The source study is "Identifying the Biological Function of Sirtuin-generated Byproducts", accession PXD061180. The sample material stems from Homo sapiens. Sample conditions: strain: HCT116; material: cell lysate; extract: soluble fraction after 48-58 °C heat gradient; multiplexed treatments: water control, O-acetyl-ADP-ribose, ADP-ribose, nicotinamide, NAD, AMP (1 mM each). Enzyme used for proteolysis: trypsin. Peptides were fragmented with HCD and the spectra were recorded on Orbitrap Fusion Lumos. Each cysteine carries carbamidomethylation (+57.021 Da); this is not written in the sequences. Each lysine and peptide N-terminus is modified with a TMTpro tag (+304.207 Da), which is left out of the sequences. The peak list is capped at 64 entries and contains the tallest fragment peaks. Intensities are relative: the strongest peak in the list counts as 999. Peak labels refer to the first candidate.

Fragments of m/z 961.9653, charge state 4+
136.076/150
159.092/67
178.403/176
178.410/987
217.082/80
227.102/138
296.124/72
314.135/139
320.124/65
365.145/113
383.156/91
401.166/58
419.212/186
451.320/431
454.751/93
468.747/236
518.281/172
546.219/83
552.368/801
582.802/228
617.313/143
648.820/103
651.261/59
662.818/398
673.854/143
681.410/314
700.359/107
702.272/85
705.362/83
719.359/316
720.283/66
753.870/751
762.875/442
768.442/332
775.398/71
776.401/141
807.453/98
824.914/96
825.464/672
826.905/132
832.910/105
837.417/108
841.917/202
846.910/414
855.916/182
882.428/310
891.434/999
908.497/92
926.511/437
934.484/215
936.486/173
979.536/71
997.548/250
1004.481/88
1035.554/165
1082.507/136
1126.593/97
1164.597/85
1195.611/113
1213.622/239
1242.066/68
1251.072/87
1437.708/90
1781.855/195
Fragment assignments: 451.320 y1 | 552.368 y2 | 681.410 y3 | 768.442 y4 | 825.464 y5 | 926.511 y6 | 997.548 y7 | 1126.593 y8 | 1213.622 y9 | 700.359 b3 | 837.417 b4 | 419.212 b4++ | 936.486 b5 | 468.747 b5++ | 1035.554 b6 | 518.281 b6++ | 1164.597 b7 | 582.802 b7++ | 662.818 b8++ | 1437.708 b9 | 719.359 b9++ | 762.875 b10++ | 855.916 b11++ | 1781.855 b12 | 891.434 b12++ | 1004.481 b14++ | 807.453 y5-H2O | 908.497 y6-H2O | 454.751 y6-H2O++ | 979.536 y7-H2O | 1195.611 y9-H2O | 753.870 b10-H2O++ | 846.910 b11-H2O++ | 882.428 b12-H2O++ | 1082.507 b16-H2O++ | 1251.072 b19-H2O++ | 217.082 int ES | 227.102 int PE | 296.124 int PES-H2O | 314.135 int PES | 401.166 int PESS | 651.261 int PESSYS | 136.076 Imm-Y | 159.092 Imm-W
Peptide: EHEHVVECISWAPESSYSSISEATGSETK - confident, 99%
PTMs: only the fixed ones; Calculated mass: 3843.8395 Da; Error: -1.9 ppm; Explained intensity: 77%; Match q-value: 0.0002; Measured neutral mass: 3843.832 Da